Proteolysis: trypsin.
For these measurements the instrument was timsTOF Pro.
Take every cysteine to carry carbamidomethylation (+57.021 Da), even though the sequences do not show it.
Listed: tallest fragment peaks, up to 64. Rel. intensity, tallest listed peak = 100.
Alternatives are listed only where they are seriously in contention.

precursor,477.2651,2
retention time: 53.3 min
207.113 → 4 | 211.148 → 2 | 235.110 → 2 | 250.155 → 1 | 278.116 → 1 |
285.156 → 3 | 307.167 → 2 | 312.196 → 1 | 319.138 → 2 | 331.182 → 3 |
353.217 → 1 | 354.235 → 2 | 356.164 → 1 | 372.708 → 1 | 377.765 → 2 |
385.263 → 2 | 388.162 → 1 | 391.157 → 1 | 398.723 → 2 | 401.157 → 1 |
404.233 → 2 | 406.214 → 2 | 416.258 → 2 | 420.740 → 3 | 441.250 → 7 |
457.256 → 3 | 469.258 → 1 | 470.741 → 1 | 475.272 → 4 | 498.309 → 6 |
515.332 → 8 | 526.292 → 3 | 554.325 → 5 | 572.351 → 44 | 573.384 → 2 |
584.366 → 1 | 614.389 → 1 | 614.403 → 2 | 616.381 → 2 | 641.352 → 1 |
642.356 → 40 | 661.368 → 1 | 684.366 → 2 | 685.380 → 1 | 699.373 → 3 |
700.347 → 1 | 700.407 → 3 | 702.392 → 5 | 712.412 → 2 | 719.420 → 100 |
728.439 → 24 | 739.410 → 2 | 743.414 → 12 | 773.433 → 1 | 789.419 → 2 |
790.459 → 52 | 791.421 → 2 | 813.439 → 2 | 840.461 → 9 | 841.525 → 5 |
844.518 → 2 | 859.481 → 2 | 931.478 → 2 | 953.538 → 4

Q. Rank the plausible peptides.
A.
1. YAFGNLLR (98%)

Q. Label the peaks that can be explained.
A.
| m/z | ion |
|---|---|
| 515.33 | y4 |
| 572.35 | y5 |
| 719.42 | y6 |
| 790.46 | y7 |
| 235.11 | b2 |
| 498.31 | y4-NH3 |
| 702.39 | y6-NH3 |
| 773.43 | y7-NH3 |
| 207.11 | a2 |
| 285.16 | internal-GNL |

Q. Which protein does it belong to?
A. Prolyl 4-hydroxylase alpha subunit domain-containing protein (OKA104_LOCUS936, A0A818GJP6, Adineta steineri), residues 1489 to 1496 (other genes whose proteins hold it: 5).

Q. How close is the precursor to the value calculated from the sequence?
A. m/z (calc) = 477.2638; error = +2.7 ppm.

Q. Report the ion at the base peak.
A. The ion at m/z 719.420 is y6, corresponding to the last 6 residues (FGNLLR), charge 1+.

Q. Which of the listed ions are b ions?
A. b2.